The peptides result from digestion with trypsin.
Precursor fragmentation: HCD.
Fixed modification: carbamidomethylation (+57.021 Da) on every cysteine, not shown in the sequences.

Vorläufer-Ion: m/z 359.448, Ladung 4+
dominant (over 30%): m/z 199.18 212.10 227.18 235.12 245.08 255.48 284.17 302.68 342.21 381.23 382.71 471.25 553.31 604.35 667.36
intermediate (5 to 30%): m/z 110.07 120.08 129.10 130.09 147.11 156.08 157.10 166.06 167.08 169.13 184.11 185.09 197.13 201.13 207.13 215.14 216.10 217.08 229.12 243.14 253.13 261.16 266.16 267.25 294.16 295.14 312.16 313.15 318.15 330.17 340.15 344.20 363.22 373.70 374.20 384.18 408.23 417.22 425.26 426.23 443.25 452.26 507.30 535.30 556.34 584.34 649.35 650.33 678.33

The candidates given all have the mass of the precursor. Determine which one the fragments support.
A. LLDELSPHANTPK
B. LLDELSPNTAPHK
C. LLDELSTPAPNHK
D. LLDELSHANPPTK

B, which is LLDELSPNTAPHK. Compare the matched b and y ions: 9 for A, 13 for B, 9 for C and 8 for D.

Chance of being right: 99%
What each peak is: 110.07 [immonium H], 129.10 [y1-H2O], 130.09 [y1-NH3], 147.11 [y1], 157.10 [internal SP-CO], 167.08 [internal SP-H2O], 184.11 [internal PN-CO], 185.09 [internal SP], 199.18 [a2], 201.13 [internal LS], 207.13 [internal PH-CO], 212.10 [internal PN], 215.14 [internal EL-CO], 216.10 [internal NT], 217.08 [internal DE-CO], 227.18 [b2], 229.12 [internal LD], 235.12 [internal PH], 243.14 [internal EL], 245.08 [internal DE], 255.48 [y7 3+], 266.16 [y2-H2O], 284.17 [y2], 295.14 [internal PNT-H2O], 312.16 [internal ELS-H2O], 313.15 [internal PNT], 330.17 [internal ELS], 342.21 [b3], 363.22 [y3-H2O], 373.70 [y7-H2O 2+], 374.20 [y7-NH3 2+], 381.23 [y3], 382.71 [y7 2+], 417.22 [y8-H2O 2+], 426.23 [y8 2+], 443.25 [a4], 452.26 [y4], 471.25 [b4], 535.30 [y5-H2O], 553.31 [y5], 556.34 [a5], 584.34 [b5], 649.35 [y6-H2O], 650.33 [y6-NH3], 667.36 [y6]